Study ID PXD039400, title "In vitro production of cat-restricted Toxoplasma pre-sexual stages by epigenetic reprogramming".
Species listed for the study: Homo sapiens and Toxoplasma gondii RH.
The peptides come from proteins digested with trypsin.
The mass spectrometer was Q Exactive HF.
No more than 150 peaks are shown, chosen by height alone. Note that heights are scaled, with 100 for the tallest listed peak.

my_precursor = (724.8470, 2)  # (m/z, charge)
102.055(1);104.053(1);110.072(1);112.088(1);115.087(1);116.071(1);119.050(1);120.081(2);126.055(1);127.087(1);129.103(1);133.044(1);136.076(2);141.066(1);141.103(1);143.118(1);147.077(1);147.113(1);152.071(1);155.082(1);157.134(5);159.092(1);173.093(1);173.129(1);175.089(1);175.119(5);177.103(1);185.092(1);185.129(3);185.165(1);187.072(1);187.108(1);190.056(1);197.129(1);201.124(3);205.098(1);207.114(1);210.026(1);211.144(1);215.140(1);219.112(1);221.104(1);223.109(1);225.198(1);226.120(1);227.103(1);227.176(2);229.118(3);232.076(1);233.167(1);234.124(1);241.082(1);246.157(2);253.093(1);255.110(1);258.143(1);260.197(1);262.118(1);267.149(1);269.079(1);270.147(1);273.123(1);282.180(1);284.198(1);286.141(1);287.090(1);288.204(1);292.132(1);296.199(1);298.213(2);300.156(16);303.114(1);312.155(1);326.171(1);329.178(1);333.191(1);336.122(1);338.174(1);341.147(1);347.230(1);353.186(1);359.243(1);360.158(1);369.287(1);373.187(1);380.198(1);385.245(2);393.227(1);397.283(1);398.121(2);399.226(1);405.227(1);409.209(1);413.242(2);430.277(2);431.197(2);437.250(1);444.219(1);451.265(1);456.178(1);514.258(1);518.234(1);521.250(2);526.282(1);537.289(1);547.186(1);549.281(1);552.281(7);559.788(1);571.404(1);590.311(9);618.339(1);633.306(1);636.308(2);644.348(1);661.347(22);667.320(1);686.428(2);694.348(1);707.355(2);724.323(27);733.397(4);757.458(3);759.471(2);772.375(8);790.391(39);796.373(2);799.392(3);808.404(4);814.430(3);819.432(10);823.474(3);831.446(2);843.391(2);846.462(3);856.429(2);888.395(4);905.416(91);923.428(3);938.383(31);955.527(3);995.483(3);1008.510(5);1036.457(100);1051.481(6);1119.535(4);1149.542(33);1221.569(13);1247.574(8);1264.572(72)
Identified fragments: y1 +R at 175.119 | y2 +A at 246.157 | y3 +I at 359.243 | y4 +A at 430.277 | y5 +C(+57.02) at 590.311 | y6 +A at 661.347 | y7 +E at 790.391 | y8 +D at 905.416 | y9 +M at 1036.457 | y10 +L at 1149.542 | y11 +D at 1264.572 | b2 +AI at 185.129 | b3 +D at 300.156 | b4 +L at 413.242 | y7-H2O at 772.375 | y8-NH3 at 888.395 | a2 at 157.134 | a4 at 385.245 | internal ID-CO at 201.124 | internal ID at 229.118 | internal AC(+57.02) at 232.076 | internal AC(+57.02)A at 303.114 | internal DLM at 360.158 | imm E at 102.055 | imm M at 104.053 | imm R-NH3 at 112.088 | imm C(cam) at 133.044
Peptide: AIDLMDEAC(+57.02)AIAR 0.99
PTMs: carbamidomethylation on C9; Formula: C59H101N17O21S2; Calculated monoisotopic mass: 1447.6799 Da; Precursor mass error: -0.3 ppm; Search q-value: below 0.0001; Order not fixed by the main ion series: A1-I2